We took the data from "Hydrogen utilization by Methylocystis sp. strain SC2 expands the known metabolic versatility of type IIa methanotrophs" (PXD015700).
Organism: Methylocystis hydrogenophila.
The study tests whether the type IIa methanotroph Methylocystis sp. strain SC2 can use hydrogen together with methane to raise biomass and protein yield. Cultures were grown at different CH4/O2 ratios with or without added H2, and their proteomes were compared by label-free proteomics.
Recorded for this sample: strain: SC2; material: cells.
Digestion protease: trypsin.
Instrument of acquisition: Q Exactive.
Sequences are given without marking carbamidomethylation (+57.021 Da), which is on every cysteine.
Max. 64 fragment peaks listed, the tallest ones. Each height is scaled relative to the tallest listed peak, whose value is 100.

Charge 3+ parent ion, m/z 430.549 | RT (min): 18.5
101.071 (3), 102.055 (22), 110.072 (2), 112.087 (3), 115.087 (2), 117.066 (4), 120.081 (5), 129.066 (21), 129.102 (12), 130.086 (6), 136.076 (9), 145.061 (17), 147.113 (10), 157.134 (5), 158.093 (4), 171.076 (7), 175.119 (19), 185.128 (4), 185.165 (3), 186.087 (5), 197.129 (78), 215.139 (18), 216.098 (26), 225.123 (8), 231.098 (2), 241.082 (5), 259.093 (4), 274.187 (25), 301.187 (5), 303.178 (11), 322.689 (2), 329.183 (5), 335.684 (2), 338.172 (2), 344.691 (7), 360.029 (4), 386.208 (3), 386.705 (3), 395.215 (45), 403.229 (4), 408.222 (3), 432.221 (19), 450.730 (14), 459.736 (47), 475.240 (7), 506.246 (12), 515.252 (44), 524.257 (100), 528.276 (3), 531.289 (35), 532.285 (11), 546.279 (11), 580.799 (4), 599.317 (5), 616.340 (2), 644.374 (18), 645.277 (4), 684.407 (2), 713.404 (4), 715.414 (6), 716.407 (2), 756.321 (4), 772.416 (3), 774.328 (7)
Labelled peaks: 102.055 -> a1, 112.087 -> R-NH3 immonium, 158.093 -> y1-NH3, 175.119 -> y1, 215.139 -> a2, 225.123 -> b2-H2O, 231.098 -> int(ET), 241.082 -> int(EE-H2O), 259.093 -> int(EE), 274.187 -> y2, 335.684 -> y5-H2O++, 344.691 -> y5++, 386.705 -> y6-NH3++, 395.215 -> y6++, 403.229 -> y3, 450.730 -> y7-H2O++, 459.736 -> y7++, 524.257 -> y8++, 580.799 -> y9++
Possible identities:
* EIEETREEVR [weak, 60%]
* ELEETREEVR [very weak, 35%]
The I/L forms fit the peaks equally well.